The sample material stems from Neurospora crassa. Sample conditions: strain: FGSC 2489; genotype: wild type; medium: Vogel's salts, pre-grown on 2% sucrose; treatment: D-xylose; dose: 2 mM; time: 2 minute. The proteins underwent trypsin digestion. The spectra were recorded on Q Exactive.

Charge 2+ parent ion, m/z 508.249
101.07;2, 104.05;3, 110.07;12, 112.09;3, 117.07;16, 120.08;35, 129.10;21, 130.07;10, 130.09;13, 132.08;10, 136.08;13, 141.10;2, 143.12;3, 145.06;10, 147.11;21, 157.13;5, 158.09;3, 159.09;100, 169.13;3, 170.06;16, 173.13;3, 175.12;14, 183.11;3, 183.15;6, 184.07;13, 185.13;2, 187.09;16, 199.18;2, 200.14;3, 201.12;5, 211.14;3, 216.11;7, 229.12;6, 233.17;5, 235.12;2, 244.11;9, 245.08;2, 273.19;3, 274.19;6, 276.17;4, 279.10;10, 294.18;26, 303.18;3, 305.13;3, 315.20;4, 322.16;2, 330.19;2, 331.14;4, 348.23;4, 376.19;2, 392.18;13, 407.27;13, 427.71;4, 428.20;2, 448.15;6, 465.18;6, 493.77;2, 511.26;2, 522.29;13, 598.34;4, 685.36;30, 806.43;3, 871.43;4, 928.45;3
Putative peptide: SGWYDLFK
Chance of being right: 0.99
Other contenders: none close
Mods: none
Molecular formula: C50H66N10O13
Backbone bonds with an ion: 6 of 7
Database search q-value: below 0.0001
Source protein: Cytochrome P450 (NCU11030, A7UVU5)
Taxon: Neurospora crassa
Measured neutral mass: 1014.483 Da
Peaks accounted for:
| m/z | ion |
|---|---|
| 147.11 | y1+ |
| 294.18 | y2+ |
| 407.27 | y3+ |
| 522.29 | y4+ |
| 685.36 | y5+ |
| 871.43 | y6+ |
| 145.06 | b2+ |
| 331.14 | b3+ |
| 129.10 | y1-H2O+ |
| 130.09 | y1-NH3+ |
| 276.17 | y2-H2O+ |
| 427.71 | y6-NH3++ |
| 117.07 | a2+ |
| 201.12 | internal DL-CO |
| 216.11 | internal GW-CO |
| 229.12 | internal DL |
| 244.11 | internal GW |
| 279.10 | internal YD |
| 376.19 | internal DLF |
| 392.18 | internal YDL |
| 465.18 | internal WYD |
| 120.08 | imm(F) |
| 136.08 | imm(Y) |
| 159.09 | imm(W) |